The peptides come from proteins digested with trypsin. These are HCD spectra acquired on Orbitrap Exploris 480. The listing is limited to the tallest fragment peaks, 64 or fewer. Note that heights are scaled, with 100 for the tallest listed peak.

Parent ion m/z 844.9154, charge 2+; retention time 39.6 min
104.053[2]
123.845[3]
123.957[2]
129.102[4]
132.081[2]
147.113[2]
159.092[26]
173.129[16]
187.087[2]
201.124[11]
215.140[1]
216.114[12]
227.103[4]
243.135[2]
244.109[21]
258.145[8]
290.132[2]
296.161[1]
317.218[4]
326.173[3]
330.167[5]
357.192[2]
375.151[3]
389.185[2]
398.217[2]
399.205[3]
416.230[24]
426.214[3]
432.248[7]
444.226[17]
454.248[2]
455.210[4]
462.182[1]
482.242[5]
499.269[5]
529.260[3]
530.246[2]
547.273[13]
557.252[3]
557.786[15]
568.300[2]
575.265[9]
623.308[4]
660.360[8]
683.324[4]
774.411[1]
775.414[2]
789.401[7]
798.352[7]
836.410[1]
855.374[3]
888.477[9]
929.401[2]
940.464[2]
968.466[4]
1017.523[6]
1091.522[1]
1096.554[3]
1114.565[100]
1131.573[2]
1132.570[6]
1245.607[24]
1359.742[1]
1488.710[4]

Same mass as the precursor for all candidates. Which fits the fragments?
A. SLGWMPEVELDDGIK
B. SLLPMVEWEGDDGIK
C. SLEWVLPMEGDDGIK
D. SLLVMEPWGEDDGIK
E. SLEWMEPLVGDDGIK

Candidate A.

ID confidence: almost certain, 99%
Marked peaks: 104.053 is imm M; 129.102 is y1-H2O; 147.113 is y1; 159.092 is imm W; 173.129 is a2; 201.124 is b2; 215.140 is internal EL-CO; 216.114 is internal GW-CO; 227.103 is internal PE; 243.135 is internal EL; 244.109 is internal GW; 258.145 is b3; 317.218 is y3; 326.173 is internal PEV; 357.192 is internal LGW; 375.151 is internal GWM; 416.230 is a4; 426.214 is b4-H2O; 432.248 is y4; 444.226 is b4; 529.260 is y5-H2O; 530.246 is y5-NH3; 547.273 is y5; 557.252 is b5-H2O; 557.786 is y10++; 568.300 is internal PEVEL; 575.265 is b5; 623.308 is y11++; 660.360 is y6; 683.324 is internal PEVELD; 789.401 is y7; 836.410 is prec-NH3++; 888.477 is y8; 1017.523 is y9; 1096.554 is y10-H2O; 1114.565 is y10; 1245.607 is y11; 1488.710 is y13